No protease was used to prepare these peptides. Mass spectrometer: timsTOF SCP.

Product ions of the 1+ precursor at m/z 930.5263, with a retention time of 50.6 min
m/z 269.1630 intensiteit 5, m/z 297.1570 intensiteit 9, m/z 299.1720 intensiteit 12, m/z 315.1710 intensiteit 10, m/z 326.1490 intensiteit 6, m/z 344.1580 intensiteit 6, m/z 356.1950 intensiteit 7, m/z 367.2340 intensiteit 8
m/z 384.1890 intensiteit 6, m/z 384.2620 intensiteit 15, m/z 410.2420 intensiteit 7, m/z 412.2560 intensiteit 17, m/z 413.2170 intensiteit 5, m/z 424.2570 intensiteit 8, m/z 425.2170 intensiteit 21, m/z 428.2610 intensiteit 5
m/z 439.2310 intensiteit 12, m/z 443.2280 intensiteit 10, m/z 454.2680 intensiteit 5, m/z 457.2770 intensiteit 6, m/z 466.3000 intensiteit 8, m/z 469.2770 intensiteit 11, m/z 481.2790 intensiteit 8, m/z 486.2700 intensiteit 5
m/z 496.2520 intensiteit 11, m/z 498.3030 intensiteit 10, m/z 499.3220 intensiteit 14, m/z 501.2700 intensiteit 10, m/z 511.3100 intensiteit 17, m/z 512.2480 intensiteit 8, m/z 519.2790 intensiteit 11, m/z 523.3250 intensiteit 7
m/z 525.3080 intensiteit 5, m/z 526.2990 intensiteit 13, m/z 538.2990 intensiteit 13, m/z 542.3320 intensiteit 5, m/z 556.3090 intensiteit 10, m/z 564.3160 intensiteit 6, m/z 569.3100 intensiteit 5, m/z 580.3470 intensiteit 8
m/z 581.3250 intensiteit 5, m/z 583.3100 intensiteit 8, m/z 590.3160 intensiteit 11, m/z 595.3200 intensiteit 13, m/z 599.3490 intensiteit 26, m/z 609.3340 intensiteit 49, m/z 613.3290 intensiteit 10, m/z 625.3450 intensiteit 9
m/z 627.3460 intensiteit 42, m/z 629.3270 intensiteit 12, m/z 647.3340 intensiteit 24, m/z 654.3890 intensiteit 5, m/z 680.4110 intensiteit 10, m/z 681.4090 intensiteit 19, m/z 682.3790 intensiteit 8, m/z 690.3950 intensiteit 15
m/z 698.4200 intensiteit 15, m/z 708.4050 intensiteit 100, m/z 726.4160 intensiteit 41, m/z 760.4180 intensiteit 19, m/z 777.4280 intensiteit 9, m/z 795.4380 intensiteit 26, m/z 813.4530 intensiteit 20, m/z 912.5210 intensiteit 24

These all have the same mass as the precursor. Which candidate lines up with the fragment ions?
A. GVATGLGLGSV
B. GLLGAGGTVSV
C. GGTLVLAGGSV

B fits best. How many b and y ions match? 3 for A, 10 for B and 3 for C.

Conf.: very strong
Identified fragments: int LGAG = 299.1720; int GGTV = 315.1710; a5 = 384.2620; b5 = 412.2560; b6 = 469.2770; a7 = 498.3030; y6-H2O = 501.2700; y6 = 519.2790; b7 = 526.2990; y7 = 590.3160; a8 = 599.3490; b8-H2O = 609.3340; b8 = 627.3460; y8-H2O = 629.3270; y8 = 647.3340; a9 = 698.4200; b9-H2O = 708.4050; b9 = 726.4160; y9 = 760.4180; b10-H2O = 795.4380; b10 = 813.4530; precursor-H2O = 912.5210